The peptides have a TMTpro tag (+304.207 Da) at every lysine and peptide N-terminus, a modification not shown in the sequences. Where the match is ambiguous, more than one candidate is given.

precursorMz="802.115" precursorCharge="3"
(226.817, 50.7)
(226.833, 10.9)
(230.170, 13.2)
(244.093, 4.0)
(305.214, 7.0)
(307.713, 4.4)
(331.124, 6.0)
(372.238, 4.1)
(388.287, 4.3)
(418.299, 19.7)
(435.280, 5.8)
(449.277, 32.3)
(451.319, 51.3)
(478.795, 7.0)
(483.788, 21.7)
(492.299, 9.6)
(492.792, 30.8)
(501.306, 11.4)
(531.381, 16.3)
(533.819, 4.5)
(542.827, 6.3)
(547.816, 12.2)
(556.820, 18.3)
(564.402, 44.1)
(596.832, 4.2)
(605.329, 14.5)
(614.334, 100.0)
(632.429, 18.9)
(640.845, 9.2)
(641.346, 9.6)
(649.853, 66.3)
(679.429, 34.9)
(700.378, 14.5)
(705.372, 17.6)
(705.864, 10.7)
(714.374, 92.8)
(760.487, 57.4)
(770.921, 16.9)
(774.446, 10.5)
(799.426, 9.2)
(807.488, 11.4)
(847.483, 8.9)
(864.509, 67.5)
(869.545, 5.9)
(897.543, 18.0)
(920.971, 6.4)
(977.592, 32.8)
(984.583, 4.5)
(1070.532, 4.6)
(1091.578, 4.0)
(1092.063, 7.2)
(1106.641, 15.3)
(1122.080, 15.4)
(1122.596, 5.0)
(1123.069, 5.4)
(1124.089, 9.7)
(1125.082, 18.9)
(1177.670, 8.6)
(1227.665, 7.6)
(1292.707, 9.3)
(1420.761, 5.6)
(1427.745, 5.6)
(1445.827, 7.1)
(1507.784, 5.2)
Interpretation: LLTQHSQDAELGQDLK
Confidence: near certain
Mods: only the fixed ones
Elemental formula: C92[13C]14H176N24[15N]4O34
Calculated mass: 2403.3255 Da
Explained intensity: 80%
Bonds covered: 15 of 15
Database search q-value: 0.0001
Order taken from the database: none
Explained peaks: 244.093: int QD; 305.214: tag ion; 331.124: int SQD; 418.299: b1; 449.277: b5 2+; 451.319: y1; 483.788: b6-H2O 2+; 492.792: b6 2+; 531.381: b2; 547.816: b7-H2O 2+; 556.820: b7 2+; 564.402: y2; 605.329: b8-H2O 2+; 614.334: b8 2+; 632.429: b3; 640.845: b9-H2O 2+; 641.346: b9-NH3 2+; 649.853: b9 2+; 679.429: y3; 705.372: b10-H2O 2+; 705.864: b10-NH3 2+; 714.374: b10 2+; 760.487: b4; 770.921: b11 2+; 799.426: b12 2+; 807.488: y4; 847.483: y5-NH3; 864.509: y5; 869.545: a5; 897.543: b5; 920.971: b14 2+; 977.592: y6; 984.583: b6; 1106.641: y7; 1177.670: y8; 1227.665: b8; 1292.707: y9; 1420.761: y10; 1427.745: b10; 1507.784: y11

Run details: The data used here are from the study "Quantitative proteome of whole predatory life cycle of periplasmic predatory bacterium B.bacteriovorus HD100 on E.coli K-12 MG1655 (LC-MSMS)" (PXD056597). Biological source: Bdellovibrio bacteriovorus HD100. Experimental condition: strain: HD100 and K-12 MG1655; material: cell pellet; genotype: wild type; medium: Ca/HEPES buffer. Cleaved with trypsin. Instrument of acquisition: Orbitrap Fusion Lumos.